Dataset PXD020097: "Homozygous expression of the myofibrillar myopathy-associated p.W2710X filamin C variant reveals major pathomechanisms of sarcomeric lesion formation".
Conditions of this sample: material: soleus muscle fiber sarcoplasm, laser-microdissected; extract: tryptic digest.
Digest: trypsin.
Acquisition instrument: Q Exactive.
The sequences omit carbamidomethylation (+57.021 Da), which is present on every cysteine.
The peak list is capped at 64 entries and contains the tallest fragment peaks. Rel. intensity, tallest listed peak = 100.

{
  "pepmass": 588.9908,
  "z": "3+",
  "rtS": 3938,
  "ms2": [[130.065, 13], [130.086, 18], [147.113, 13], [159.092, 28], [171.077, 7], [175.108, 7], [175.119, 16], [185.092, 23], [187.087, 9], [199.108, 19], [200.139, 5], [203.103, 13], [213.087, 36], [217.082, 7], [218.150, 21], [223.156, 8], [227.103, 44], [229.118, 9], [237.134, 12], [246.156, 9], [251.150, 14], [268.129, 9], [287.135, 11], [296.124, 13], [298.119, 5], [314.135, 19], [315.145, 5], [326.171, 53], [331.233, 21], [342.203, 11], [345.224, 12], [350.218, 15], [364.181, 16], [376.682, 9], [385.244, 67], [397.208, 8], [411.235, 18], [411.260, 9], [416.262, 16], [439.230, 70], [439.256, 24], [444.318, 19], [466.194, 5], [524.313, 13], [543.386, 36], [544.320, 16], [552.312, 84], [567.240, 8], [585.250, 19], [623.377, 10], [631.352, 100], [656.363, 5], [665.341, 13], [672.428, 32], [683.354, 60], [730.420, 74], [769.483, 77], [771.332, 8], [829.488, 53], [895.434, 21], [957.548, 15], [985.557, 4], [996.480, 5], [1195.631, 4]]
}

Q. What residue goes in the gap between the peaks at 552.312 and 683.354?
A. With a residue mass of 131.040, methionine (M) matches the gap of 131.042.

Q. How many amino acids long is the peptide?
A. It contains 16 residues.

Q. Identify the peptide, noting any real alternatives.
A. TTVHIMPDTPEVILAK
Reliability: 99%

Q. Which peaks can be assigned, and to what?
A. 130.086 [y1-NH3], 147.113 [y1], 175.108 [a2], 185.092 [b2-H2O], 199.108 [int TP], 200.139 [y2-H2O], 203.103 [b2], 213.087 [int PD], 217.082 [int DT], 218.150 [y2], 223.156 [int HI-CO], 227.103 [int PE], 229.118 [int EV], 237.134 [int VH], 251.150 [int HI], 296.124 [int PDT-H2O], 314.135 [int PDT], 326.171 [int PEV], 331.233 [y3], 342.203 [int EVI], 350.218 [int VHI], 385.244 [y7++], 411.235 [a4], 439.230 [b4], 439.256 [int PEVI], 444.318 [y4], 543.386 [y5], 552.312 [b5], 623.377 [int PEVILA], 665.341 [b6-H2O], 672.428 [y6], 683.354 [b6], 769.483 [y7], 895.434 [b8], 985.557 [y9], 996.480 [b9], 1195.631 [y11-H2O]

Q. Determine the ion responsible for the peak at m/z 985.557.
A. m/z 985.557 represents y9, namely the last 9 residues (DTPEVILAK), charge 1+.